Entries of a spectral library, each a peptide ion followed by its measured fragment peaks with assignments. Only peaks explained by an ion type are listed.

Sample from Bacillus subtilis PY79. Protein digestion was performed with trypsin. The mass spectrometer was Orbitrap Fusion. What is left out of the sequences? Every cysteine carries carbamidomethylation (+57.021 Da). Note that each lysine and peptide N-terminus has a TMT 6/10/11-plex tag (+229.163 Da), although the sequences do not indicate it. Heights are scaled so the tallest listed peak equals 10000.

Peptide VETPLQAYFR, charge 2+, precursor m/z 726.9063
120.08,1480 = immonium F;
136.08,1949 = immonium Y;
175.12,2201 = y1;
230.17,9190 = intact tag;
301.24,1837 = a1;
305.16,718 = y2-NH3;
329.24,1605 = b1;
339.20,1317 = internal PLQ;
410.24,633 = internal PLQA;
458.28,1939 = b2;
559.33,2800 = b3;
638.37,646 = b4-H2O;
741.47,629 = a5;
769.47,2020 = b5;
894.49,2468 = y7;
897.53,1760 = b6;
968.56,1481 = b7;
995.53,1915 = y8;
1124.58,2620 = y9;
1452.81,10000 = prec
Probability correct: 0.99

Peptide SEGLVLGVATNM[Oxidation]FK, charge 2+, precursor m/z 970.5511
230.17,10000 = intact tag;
289.21,820 = a1;
317.20,1493 = b1;
376.28,3413 = y1;
418.25,1173 = a2;
446.25,2241 = b2;
503.27,4558 = b3;
523.35,2200 = y2;
588.36,4803 = a4;
606.38,2034 = y3-CH4SO;
616.35,9614 = b4;
687.43,1553 = a5;
715.42,9041 = b5;
720.43,1526 = y4-CH4SO;
821.47,1993 = y5-CH4SO;
828.50,4631 = b6;
885.53,5338 = b7;
892.51,3295 = y6-CH4SO;
938.55,4017 = prec-CH4SO²⁺;
956.60,1613 = a8;
984.59,3157 = b8;
1048.60,3394 = y8-CH4SO;
1055.63,1448 = b9;
1156.68,729 = b10;
1161.68,2723 = y9-CH4SO;
1260.76,1199 = y10-CH4SO
Probability correct: 0.99